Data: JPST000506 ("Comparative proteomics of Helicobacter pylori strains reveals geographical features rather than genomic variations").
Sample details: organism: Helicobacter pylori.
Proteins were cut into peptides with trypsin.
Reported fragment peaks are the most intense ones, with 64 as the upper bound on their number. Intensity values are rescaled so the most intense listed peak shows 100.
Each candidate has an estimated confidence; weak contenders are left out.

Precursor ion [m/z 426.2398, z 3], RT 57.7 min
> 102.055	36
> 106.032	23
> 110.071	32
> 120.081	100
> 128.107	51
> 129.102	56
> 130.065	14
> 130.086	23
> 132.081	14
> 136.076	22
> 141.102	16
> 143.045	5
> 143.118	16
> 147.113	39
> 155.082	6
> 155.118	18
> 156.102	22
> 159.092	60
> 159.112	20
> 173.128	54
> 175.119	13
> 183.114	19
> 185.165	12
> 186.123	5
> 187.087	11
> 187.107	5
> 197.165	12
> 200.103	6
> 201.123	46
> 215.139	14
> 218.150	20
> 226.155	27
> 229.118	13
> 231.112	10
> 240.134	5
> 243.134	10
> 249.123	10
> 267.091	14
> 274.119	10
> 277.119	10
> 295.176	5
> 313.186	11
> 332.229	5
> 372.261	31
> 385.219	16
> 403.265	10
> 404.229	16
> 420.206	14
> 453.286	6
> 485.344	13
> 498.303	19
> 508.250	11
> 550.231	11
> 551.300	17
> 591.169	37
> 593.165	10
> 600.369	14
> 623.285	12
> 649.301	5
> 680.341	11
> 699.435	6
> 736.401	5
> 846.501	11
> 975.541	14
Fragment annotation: 147.113 (y1 +K), 218.150 (y2 +A), 404.229 (y3 +W), 551.300 (y4 +F), 680.341 (y5 +E), 186.123 (b1 +[Carbamidomethyl]-K), 385.219 (b3 +QA), 498.303 (b4 +L), 129.102 (y1-H2O), 130.086 (y1-NH3), 201.123 (y2-NH3), 313.186 (int. QAL), 102.055 (immonium E), 120.081 (immonium F), 159.092 (immonium W)
Assignment: [Carbamidomethyl]-KQALVEFWAK (0.55); alternatively K[Carbamidomethyl]QALVEFWAK (0.20)